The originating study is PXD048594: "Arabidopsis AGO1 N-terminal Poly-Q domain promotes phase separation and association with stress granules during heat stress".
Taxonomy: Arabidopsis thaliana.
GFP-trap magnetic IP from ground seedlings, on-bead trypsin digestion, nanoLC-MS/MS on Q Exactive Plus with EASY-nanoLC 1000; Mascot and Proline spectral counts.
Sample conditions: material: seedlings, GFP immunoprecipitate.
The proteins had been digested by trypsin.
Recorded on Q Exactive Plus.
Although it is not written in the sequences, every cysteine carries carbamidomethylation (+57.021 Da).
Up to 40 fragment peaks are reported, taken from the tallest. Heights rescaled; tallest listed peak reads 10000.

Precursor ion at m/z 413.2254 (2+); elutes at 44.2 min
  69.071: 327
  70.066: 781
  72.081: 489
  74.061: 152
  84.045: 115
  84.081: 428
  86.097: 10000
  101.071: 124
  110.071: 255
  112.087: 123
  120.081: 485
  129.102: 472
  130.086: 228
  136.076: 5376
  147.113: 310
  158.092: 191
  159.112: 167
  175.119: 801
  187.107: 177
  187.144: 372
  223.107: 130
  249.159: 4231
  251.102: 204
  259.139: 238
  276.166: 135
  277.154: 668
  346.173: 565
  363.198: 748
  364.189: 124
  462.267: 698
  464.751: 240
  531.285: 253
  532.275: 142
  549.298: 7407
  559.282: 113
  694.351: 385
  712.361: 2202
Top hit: IYSVSTR
Certainty: 99%
Formula: C36H60N10O12 | Monoisotopic mass: 824.4392 Da | Error: -3.6 ppm | Intensity explained: 89% | Backbone bonds with an ion: 6 of 6 | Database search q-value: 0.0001
Fragment matches: immonium L/I at 86.10; y(5) at 549.30; immonium Y at 136.08; a(2) at 249.16; y(6) at 712.36; y(1) at 175.12; y(3) at 363.20; y(4) at 462.27; b(2) at 277.15; b(3)-H2O at 346.17; immonium V at 72.08; y(6)-H2O at 694.35; y(5)-H2O at 531.29; int. YS at 251.10; y(1)-NH3 at 158.09; int. SV at 187.11; int. SV-CO at 159.11; immonium T at 74.06; b(5)-H2O at 532.28; y(2) at 276.17; int. YS-CO at 223.11; b(3) at 364.19; immonium R-NH3 at 112.09